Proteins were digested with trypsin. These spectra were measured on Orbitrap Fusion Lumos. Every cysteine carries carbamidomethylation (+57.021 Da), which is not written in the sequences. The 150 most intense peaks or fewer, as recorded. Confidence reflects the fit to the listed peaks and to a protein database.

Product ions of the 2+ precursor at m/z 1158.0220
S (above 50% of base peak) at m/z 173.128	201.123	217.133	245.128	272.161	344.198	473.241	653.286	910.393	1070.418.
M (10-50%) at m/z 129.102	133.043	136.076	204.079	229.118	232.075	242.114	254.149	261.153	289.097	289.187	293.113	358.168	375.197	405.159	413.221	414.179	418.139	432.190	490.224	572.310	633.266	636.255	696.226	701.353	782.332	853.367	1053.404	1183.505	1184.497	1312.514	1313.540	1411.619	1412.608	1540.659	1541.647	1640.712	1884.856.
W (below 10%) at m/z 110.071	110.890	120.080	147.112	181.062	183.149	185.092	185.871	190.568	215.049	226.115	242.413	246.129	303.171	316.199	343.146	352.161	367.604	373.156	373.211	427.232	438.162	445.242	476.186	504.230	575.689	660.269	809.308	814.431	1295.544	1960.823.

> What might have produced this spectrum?
SIACPFVEVEICGAEYDNNK
Probability: 0.99

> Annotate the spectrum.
{"120.080": "immonium F", "129.102": "y1-H2O+", "133.043": "immonium C(cam)", "136.076": "immonium Y", "147.112": "y1+", "173.128": "a2+", "201.123": "b2+", "204.079": "internal-AC-CO", "217.133": "internal-PF-CO", "229.118": "internal-VE", "232.075": "internal-AC", "245.128": "internal-PF", "246.129": "internal-PF iso1", "254.149": "b3-H2O+", "261.153": "y2+", "272.161": "b3+", "289.097": "internal-CGA", "293.113": "internal-EY", "344.198": "internal-PFV", "358.168": "y3-NH3+", "375.197": "y3+", "405.159": "internal-CPF", "414.179": "b4-H2O+", "418.139": "internal-CGAE", "432.190": "b4+", "473.241": "internal-PFVE", "490.224": "y4+", "504.230": "internal-CPFV", "572.310": "internal-PFVEV", "636.255": "y5-NH3+", "653.286": "y5+", "701.353": "internal-PFVEVE", "782.332": "y6+", "853.367": "y7+", "910.393": "y8+", "1053.404": "y9-NH3+", "1070.418": "y9+", "1183.505": "y10+", "1411.619": "y12+", "1540.659": "y13+"}

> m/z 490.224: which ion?
m/z 490.224: y4+, the last 4 residues (DNNK), charge 1+.